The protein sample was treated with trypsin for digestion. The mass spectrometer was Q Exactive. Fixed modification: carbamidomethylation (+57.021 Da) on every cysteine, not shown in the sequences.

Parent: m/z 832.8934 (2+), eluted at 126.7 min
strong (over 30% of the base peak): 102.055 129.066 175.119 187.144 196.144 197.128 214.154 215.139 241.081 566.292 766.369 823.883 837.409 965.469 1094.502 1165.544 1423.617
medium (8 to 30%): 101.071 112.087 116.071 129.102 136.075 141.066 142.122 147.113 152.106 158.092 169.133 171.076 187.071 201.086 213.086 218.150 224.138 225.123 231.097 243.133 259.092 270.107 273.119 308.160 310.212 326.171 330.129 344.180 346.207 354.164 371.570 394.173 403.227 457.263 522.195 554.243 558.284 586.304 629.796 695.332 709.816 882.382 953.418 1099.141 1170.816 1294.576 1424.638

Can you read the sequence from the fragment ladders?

Given a precursor m/z of 832.8934 and a charge of 2+, the neutral mass equals 1663.772 Da.

y ladder as read from the C-terminus, with water plus a proton (19.018) as the base:
y1 175.119: +156.101 = R
y3 403.227: +228.108 = possibly D + L/I, or E + V, or M + P (order not shown)
y4 566.292: +163.065 = Y
y5 695.332: +129.040 = E
y6 766.369: +71.037 = A
y7 837.409: +71.040 = A
y8 965.469: +128.060 = Q
y9 1094.502: +129.033 = E
y10 1165.544: +71.042 = A
y11 1294.576: +129.032 = E
y12 1423.617: +129.041 = E
From: last y ion; to: whole peptide (MH+); difference: 241.16 = possibly K + L/I, or L/I + Q (order not shown)

The steps fix [241.16 Da]EEAEQAAEY[228.108 Da]R, where a mass stands for residues that they leave open.

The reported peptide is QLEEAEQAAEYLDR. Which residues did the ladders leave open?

QL weighs 241.143, for the gap of 241.16.
LD weighs 228.111, for the gap of 228.108.
Whole peptide: calculated 1663.769 Da, measured 1663.772.

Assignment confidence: confident
Interpreted peaks:
a1: 101.071
imm E: 102.055
imm R-NH3: 112.087
imm Y: 136.075
y1-NH3: 158.092
y1: 175.119
internal EA: 201.086
a2: 214.154
internal LE-CO: 215.139
b2-H2O: 224.138
b2-NH3: 225.123
internal EE-CO: 231.097
internal EE-H2O: 241.081
internal LE: 243.133
internal EE: 259.092
y2-NH3: 273.119
internal EEA: 330.129
b3-NH3: 354.164
y3: 403.227
b5-NH3: 554.243
y4: 566.292
y5: 695.332
y6: 766.369
parent-H2O 2+: 823.883
y7: 837.409
b8-NH3: 882.382
b9-NH3: 953.418
y8: 965.469
y9: 1094.502
y10: 1165.544
y11: 1294.576
y12: 1423.617